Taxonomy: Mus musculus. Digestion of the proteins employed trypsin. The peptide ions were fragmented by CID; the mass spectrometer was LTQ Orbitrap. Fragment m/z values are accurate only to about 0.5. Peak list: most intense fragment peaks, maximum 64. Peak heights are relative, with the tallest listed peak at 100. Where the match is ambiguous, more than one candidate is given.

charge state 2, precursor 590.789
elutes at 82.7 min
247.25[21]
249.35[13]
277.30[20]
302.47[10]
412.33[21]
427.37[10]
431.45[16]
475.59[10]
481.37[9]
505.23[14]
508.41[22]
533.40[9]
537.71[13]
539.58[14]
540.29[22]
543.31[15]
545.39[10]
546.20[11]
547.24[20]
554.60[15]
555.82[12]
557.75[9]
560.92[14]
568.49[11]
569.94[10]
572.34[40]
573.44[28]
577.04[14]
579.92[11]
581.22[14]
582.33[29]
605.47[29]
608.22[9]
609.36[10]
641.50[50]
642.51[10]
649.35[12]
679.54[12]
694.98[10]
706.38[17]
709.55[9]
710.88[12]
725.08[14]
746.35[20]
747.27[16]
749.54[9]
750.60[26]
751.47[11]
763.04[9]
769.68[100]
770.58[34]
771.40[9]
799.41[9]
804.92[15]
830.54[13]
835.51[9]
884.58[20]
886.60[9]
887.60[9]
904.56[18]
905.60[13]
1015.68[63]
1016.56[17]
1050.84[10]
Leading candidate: YLPGPLQDMF
Confidence: confident
Modified residues: none | Intensity explained: 41% | Bond coverage: 6 of 9 | Precursor neutral mass: 1179.563 Da | Order not shown by the fragments: Y1-L2, P3-G4, P5-L6
Peak annotations: a2 = 249.35; b2 = 277.30; y3 = 412.33; b4 = 431.45; y4 = 540.29; b6 = 641.50; b6 isotope = 642.51; y6 = 750.60; y6 isotope = 751.47; b7 = 769.68; b7 isotope = 770.58; b8 = 884.58; y8-H2O = 886.60; y8 = 904.56; y8 isotope = 905.60; b9 = 1015.68; b9 isotope = 1016.56